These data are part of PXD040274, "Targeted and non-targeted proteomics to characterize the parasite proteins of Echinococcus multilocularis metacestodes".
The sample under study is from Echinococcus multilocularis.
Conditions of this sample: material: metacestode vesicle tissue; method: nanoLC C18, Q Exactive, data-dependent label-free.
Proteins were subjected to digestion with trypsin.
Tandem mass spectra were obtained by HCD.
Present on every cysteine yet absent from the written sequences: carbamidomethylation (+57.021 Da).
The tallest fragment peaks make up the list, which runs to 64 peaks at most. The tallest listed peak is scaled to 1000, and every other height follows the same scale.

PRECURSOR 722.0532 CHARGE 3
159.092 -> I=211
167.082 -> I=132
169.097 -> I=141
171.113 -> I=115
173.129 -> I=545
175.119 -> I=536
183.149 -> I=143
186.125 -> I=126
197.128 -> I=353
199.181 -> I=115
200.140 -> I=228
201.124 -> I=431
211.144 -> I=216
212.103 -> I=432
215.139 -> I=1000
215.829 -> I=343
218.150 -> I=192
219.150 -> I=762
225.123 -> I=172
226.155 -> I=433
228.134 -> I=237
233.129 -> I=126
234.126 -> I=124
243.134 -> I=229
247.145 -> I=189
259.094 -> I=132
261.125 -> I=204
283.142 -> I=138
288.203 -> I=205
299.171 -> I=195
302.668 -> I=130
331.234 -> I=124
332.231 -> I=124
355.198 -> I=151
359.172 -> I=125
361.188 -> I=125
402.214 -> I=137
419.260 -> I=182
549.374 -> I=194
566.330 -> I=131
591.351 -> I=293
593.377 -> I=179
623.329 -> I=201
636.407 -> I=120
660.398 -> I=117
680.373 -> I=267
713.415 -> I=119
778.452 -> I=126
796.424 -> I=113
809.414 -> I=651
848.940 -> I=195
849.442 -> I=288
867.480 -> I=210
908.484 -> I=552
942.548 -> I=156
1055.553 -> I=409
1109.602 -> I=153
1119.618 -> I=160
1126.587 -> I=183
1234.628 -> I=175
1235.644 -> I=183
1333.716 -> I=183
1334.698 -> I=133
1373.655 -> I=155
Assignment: ELPKPLLSCAFVENFSGKK
Confidence: 99%
PTMs: only the fixed ones; Calculated mass: 2163.1398 Da; Precursor error: -0.9 ppm; Intensity explained: 33%; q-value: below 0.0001; Source protein: RhoGAP domain containing protein (A0A068Y5H5); Protein positions: 297-315; Species: Echinococcus multilocularis; Neutral mass: 2163.138 Da; Residues whose order the peaks leave open: E1-L2, P3-K4, P5-L7, S8-C9, G17-K19
Interpreted peaks: 332.231 (y3), 419.260 (y4), 566.330 (y5), 680.373 (y6), 809.414 (y7), 908.484 (y8), 1055.553 (y9), 1126.587 (y10), 1373.655 (y12), 848.940 (y15^2+), 243.134 (b2), 1109.602 (b10), 225.123 (b2-H2O), 215.139 (a2), 549.374 (int(PKPLL)), 636.407 (int(PKPLLS)), 849.442 (y15^2+ iso1)